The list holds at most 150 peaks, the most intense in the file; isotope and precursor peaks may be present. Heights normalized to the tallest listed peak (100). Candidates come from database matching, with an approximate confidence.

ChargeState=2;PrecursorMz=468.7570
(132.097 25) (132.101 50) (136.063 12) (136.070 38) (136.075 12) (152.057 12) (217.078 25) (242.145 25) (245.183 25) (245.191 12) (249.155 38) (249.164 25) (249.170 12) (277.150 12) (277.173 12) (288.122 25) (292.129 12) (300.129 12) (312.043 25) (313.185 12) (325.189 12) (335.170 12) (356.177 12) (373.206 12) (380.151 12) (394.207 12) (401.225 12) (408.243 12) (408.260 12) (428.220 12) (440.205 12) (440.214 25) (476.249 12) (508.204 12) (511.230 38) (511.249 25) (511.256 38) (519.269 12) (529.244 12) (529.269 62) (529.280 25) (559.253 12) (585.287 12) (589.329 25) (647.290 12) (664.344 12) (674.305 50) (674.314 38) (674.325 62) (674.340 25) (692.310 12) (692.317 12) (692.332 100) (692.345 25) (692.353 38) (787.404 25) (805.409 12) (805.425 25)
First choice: TDALGAYLL (confidence 0.95)
Modified residues: none; Calculated monoisotopic mass: 935.4964 Da; Error: +3.3 ppm; Intensity explained: 35%; Cleavages seen: 5 of 8; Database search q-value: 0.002; Measured neutral mass: 935.499 Da
Assigned peaks: 132.10 -> y1, 136.08 -> Imm-Y, 217.08 -> b2, 245.18 -> y2, 288.12 -> b3, 292.13 -> GAY internal, 313.19 -> ALGA internal, 408.24 -> y3, 440.21 -> b5-H2O, 511.25 -> b6-H2O, 529.27 -> b6, 674.31 -> b7-H2O, 692.33 -> b7, 787.40 -> b8-H2O, 805.41 -> b8

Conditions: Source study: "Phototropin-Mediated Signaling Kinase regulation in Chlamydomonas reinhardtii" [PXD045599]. Source species: Chlamydomonas reinhardtii. Cell lysis, methanol-chloroform precipitation, trypsin digestion, C18 cleanup, Fe-IMAC phosphopeptide enrichment, nanoUPLC C18 separation, TripleTOF 5600, label-free. Digestion enzyme: trypsin. Mass spectrometer: TripleTOF 5600.